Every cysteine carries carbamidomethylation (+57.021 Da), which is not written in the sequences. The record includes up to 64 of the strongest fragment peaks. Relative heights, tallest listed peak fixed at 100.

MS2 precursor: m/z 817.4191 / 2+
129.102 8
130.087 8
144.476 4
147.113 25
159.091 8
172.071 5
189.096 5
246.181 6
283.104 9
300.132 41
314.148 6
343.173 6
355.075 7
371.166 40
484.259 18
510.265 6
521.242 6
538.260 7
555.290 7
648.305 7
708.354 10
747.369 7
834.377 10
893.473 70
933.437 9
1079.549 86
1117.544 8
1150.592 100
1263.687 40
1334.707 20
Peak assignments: 147.113 = y1, 246.181 = y2, 708.354 = y6, 893.473 = y8, 1079.549 = y9, 1150.592 = y10, 1263.687 = y11, 1334.707 = y12, 172.071 = b2, 300.132 = b3, 371.166 = b4, 484.259 = b5, 555.290 = b6, 129.102 = y1-H2O, 130.087 = y1-NH3, 283.104 = b3-NH3, 538.260 = b6-NH3, 343.173 = a4, 314.148 = internal NQA, 159.091 = imm(W)
ID: GNQALAWGKFDEAVK
How sure: 99%
Could also be: nothing close
Modifications: none | Monoisotopic mass: 1632.8260 Da | Error: -1.4 ppm | Source protein: Stress-induced-phosphoprotein 1 (LOC113497453, A0A7E5VWU5) | Protein positions: 11-25 | Precursor neutral mass: 1632.824 Da | Order not fixed by the main ion series: G1-N2, G8-K9, F10-A13

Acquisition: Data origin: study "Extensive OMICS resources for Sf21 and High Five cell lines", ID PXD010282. Species in the dataset: Spodoptera frugiperda and Trichoplusia ni. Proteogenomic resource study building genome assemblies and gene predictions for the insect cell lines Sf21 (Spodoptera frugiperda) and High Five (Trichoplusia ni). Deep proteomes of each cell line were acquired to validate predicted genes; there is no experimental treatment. Experimental condition: strain: High Five; material: cells; extract: tryptic peptides, high pH reversed-phase prefractionated; method: MaxQuant Andromeda peak list, HCD FTMS. Digest: trypsin. Charge deconvolution was applied to those fragments whose charge was readable.